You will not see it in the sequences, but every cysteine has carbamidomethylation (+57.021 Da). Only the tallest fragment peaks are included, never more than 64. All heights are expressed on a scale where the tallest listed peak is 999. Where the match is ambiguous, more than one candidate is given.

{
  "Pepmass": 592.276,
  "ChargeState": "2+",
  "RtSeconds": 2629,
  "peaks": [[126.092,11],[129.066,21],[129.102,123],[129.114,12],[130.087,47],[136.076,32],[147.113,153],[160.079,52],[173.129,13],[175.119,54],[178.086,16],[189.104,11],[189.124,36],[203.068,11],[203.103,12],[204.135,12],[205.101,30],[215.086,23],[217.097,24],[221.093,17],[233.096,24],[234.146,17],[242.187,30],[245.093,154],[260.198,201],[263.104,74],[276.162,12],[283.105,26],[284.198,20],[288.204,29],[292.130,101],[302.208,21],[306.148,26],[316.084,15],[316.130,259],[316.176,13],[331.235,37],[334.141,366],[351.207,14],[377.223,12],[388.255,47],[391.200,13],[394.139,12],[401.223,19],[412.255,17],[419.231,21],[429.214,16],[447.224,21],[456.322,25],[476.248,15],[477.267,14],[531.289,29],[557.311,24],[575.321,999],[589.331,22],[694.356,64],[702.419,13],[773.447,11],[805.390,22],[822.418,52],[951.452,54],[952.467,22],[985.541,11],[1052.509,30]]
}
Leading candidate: MTEQYNELR
Certainty: 0.99
Also possible: -
Intensity explained: 22%
Bond coverage: 7 of 8
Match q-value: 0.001
Precursor neutral mass: 1182.537 Da
Stretches of unproven order: N6-E7
Interpreted peaks: 175.12 [y1], 288.20 [y2], 531.29 [y4], 694.36 [y5], 822.42 [y6], 951.45 [y7], 1052.51 [y8], 233.10 [b2], 805.39 [y6-NH3], 215.09 [b2-H2O], 205.10 [a2], 334.14 [a3], 129.11 [Imm-R], 136.08 [Imm-Y]

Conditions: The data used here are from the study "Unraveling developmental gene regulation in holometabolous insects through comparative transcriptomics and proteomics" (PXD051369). Taxonomy: Bombyx mori. Recorded for this sample: material: whole animal; time: pupa, day 3 post-pupation; stage: pupa. Digest: trypsin. Instrument: Orbitrap Exploris 480, HCD.